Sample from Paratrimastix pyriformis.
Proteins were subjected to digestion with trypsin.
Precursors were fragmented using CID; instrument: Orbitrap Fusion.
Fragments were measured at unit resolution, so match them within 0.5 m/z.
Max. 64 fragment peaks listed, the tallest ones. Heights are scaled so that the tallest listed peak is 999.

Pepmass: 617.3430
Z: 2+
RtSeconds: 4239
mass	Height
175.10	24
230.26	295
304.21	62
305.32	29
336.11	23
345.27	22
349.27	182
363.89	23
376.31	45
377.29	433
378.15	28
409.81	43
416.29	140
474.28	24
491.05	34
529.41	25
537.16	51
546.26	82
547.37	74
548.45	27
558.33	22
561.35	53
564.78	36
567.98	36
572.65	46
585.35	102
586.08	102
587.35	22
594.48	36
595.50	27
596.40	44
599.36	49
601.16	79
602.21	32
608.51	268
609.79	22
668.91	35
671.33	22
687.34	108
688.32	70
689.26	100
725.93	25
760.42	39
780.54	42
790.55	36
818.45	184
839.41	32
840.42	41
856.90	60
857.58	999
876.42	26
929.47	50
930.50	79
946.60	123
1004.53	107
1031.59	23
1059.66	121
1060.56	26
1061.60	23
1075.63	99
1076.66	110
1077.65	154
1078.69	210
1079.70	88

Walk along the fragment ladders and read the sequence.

Given a precursor m/z of 617.3430 and a charge of 2+, the neutral mass equals 1232.671 Da.

For the y series, read from the C-terminus and start from water plus a proton (19.018):
y1 175.10: +156.08 = R
y3 416.29: +241.19 = possibly L/I + Q
y 760.42: +344.13 = a stretch of undetermined residues
y 857.58: +97.16 = P
What remains between the final y ion and the whole peptide (MH+)? 376.10 = F with the terminal +229.16

b series | from N-terminus | start H+ (1.007):
b1 377.29: +376.28 = F with the terminal +229.16
b2 474.28: +96.99 = P
b3 561.35: +87.07 = S
b5 818.45: +257.10 = possibly A + W, or C(+57.02) + P, or E + Q, or R + T
b6 946.60: +128.15 = Q
b7 1059.66: +113.06 = L/I
Going from the last b ion to the whole peptide (MH+ minus water): 156.01 = R

These singly charged ions give only part of the sequence: [+229.1629]-FPS<257.10>QLR. I and L are not distinguished.

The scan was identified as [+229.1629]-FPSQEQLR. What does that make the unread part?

- QE: calculated 257.101, observed 257.10
The peptide's calculated mass is 1232.672 Da.

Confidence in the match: confident, 99%
Identified fragments:
mz,ion
175.10,y1
416.29,y3
760.42,y6
857.58,y7
377.29,b1
474.28,b2
561.35,b3
818.45,b5
946.60,b6
1059.66,b7
839.41,y7-H2O
840.42,y7-NH3
671.33,b4-H2O
929.47,b6-NH3
349.27,a1
1031.59,a7
608.51,precursor-H2O++
378.15,b1 13C
1060.56,b7 13C